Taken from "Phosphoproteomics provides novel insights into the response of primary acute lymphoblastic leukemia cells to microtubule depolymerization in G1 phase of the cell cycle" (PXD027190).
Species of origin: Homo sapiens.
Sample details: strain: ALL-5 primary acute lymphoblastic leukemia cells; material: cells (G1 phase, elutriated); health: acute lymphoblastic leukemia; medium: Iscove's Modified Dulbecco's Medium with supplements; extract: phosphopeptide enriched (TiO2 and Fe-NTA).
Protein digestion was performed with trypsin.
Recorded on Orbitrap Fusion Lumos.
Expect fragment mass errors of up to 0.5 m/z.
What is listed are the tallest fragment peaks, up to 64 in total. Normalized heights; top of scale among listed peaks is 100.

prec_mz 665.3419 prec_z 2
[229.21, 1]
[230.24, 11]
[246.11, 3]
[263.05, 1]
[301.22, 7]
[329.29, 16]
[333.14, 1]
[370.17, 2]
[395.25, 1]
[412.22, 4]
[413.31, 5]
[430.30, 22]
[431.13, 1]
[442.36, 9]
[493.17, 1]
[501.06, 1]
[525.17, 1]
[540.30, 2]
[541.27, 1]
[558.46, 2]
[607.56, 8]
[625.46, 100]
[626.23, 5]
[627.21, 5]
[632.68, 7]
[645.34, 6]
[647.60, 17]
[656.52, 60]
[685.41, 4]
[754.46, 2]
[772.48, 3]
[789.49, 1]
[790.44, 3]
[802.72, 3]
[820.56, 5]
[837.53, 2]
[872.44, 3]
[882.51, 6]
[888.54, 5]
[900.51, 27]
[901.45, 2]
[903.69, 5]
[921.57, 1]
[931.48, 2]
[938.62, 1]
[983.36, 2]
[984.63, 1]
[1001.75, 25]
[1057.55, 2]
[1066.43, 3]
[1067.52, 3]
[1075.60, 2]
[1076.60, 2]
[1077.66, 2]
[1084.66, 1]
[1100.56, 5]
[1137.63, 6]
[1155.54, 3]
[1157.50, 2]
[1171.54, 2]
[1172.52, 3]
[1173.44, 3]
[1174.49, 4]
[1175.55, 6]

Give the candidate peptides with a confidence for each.
* [TMT6plex]-VIY[Phospho]SQPSAR (prob. 95%)

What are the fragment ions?
| m/z | ion |
|---|---|
| 246.11 | y2 |
| 430.30 | y4 |
| 558.46 | y5 |
| 645.34 | y6 |
| 888.54 | y7 |
| 329.29 | b1 |
| 442.36 | b2 |
| 685.41 | b3 |
| 772.48 | b4 |
| 900.51 | b5 |
| 1155.54 | b8 |
| 412.22 | y4-H2O |
| 413.31 | y4-NH3 |
| 540.30 | y5-H2O |
| 754.46 | b4-H2O |
| 882.51 | b5-H2O |
| 1137.63 | b8-H2O |
| 301.22 | a1 |
| 656.52 | precursor-H2O^2 |
| 431.13 | y4 iso1 |
| 901.45 | b5 iso1 |